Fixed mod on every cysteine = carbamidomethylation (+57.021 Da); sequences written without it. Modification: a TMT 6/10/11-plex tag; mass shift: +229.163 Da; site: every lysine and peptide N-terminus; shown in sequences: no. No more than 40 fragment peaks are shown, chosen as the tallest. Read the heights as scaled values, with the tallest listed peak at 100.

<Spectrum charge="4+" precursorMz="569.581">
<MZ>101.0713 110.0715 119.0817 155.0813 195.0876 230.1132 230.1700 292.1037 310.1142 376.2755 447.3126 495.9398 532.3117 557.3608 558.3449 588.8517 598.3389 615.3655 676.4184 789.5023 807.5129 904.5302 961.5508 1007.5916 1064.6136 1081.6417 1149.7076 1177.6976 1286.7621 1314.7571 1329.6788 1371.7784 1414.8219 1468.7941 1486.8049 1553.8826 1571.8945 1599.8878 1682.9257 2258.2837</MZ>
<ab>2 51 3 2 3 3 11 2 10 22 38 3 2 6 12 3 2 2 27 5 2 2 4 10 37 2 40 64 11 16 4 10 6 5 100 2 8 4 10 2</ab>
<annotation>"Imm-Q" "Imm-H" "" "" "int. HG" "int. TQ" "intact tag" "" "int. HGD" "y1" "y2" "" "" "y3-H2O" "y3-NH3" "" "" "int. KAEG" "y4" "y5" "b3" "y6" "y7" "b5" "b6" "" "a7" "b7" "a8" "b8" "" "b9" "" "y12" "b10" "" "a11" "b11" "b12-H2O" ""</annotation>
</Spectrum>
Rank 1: GYKAEGLHGDITQAK
Certainty: almost certain
Intensity explained: 94% | Backbone bonds with an ion: 10 of 14 | Protein match: DEAD-box ATP-dependent RNA helicase CshA (cshA, Q99SH6) | Protein positions: 264-278 | Order taken from the database: G1-K3, A4-E5, T12-Q13

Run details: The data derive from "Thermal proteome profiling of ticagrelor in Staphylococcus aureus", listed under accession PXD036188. The biological material was derived from Staphylococcus aureus. Recorded for this sample: tmt mix: ticagrelor doses and temperatures (2D thermal proteome profiling). Protein cleavage by trypsin. The measurements were made on Q Exactive.